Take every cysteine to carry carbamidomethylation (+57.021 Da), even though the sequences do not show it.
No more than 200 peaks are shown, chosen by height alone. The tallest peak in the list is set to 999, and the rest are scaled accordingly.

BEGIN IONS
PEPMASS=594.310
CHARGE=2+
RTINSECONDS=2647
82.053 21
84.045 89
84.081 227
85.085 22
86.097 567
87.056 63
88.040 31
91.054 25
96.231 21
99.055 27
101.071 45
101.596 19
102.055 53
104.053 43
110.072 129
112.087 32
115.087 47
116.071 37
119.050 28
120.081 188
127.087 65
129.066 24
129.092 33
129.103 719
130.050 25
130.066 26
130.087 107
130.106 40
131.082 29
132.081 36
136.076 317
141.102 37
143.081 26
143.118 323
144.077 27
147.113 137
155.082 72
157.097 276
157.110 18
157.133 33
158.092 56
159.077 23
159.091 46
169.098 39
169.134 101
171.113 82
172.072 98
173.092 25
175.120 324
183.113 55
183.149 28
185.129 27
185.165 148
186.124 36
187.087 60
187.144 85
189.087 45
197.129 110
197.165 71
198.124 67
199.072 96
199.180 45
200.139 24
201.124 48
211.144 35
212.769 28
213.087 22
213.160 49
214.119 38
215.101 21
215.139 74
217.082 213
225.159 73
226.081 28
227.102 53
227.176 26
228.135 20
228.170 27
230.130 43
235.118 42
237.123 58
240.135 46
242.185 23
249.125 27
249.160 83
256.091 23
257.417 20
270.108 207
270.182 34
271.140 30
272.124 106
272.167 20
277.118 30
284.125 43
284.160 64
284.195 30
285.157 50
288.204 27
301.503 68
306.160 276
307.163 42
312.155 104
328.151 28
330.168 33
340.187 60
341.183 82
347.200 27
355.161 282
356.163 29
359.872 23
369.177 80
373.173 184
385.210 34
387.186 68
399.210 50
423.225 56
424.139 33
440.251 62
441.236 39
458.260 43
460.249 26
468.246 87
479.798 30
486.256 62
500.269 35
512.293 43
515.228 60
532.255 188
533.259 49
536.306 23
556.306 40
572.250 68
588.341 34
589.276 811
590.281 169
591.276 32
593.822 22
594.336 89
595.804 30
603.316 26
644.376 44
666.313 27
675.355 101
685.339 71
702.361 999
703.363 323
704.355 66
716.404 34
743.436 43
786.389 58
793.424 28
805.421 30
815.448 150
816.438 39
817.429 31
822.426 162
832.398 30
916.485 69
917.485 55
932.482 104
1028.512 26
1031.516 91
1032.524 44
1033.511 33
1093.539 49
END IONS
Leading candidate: GVDTILGPEMR
Probability: 99%
Also possible: none
PTMs: none
Molecular formula: C50H86N14O17S
Share of listed intensity explained: 58%
Backbone bonds with an ion: 8 of 10
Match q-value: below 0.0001
Observed mass: 1186.605 Da
Fragment ions: 175.120 y1 | 306.160 y2 | 532.255 y4 | 589.276 y5 | 702.361 y6 | 815.448 y7 | 916.485 y8 | 1031.516 y9 | 157.097 b2 | 272.124 b3 | 373.173 b4 | 486.256 b5 | 157.110 y1-H2O | 158.092 y1-NH3 | 515.228 y4-NH3 | 572.250 y5-NH3 | 685.339 y6-NH3 | 355.161 b4-H2O | 468.246 b5-H2O | 129.103 a2 | 458.260 a5 | 127.087 internal GP-CO | 143.118 internal LG-CO | 155.082 internal GP | 171.113 internal LG | 187.144 internal TI-CO | 189.087 internal DT-CO | 197.129 internal TI-H2O | 199.072 internal DT-H2O | 199.180 internal IL-CO | 215.101 internal VD | 215.139 internal TI | 217.082 internal DT | 227.102 internal PE | 227.176 internal IL | 284.125 internal GPE | 284.195 internal ILG | 312.155 internal DTI-H2O | 330.168 internal DTI | 84.045 E-H2O immonium | 86.097 L/I immonium | 88.040 D immonium | 102.055 E immonium | 104.053 M immonium | 112.087 R-NH3 immonium | 307.163 y2 isotope | 356.163 b4-H2O isotope | 533.259 y4 isotope | 590.281 y5 isotope | 703.363 y6 isotope | 917.485 y8 isotope | 1032.524 y9 isotope

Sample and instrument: Sample: Streptomyces peucetius subsp. caesius. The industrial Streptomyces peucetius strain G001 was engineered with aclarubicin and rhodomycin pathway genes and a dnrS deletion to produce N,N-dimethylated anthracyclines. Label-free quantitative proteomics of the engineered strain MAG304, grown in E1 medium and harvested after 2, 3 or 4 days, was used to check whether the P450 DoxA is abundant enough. The proteins underwent trypsin digestion. Fragmentation by HCD; spectra measured on Q Exactive HF.